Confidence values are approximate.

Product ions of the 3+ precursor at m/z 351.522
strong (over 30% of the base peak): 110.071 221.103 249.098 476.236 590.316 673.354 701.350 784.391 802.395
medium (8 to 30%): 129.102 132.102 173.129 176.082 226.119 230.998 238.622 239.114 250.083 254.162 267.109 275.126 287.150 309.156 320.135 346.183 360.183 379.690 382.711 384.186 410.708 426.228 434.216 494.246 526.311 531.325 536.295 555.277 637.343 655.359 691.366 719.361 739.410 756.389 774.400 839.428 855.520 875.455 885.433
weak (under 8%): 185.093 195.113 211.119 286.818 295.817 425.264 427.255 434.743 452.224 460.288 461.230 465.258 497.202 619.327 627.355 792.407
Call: EHARPQTTL 0.99
Modified residues: none; Molecular formula: C44H73N15O15; Calculated mass: 1051.5411 Da; Explained intensity: 44%; Bond coverage: 5 of 8; Species: Homo sapiens; Precursor neutral mass: 1051.544 Da
Fragment ions: 132.102 (y1 +L); 267.109 (b2 +EH); 494.246 (b4 +AR); 719.361 (b6 +PQ); 360.183 (b6++); 410.708 (b7++ +T); 461.230 (b8++ +T); 249.098 (b2-H2O); 320.135 (b3-H2O); 476.236 (b4-H2O); 238.622 (b4-H2O++); 287.150 (b5-H2O++); 701.350 (b6-H2O); 802.395 (b7-H2O); 452.224 (b8-H2O++); 239.114 (a2); 691.366 (a6); 226.119 (internal PQ); 254.162 (internal RP); 110.071 (imm H)

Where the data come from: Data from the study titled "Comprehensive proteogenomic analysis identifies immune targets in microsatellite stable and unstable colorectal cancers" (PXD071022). This sample is of Homo sapiens origin. Recorded for this sample: material: primary tumor tissue (colon); clinical group: colorectal adenocarcinoma; extract: HLA class I peptides (W6/32 immunoprecipitation). Note that the peptides were measured with no protease digestion. The peptides were measured on Orbitrap Ascend.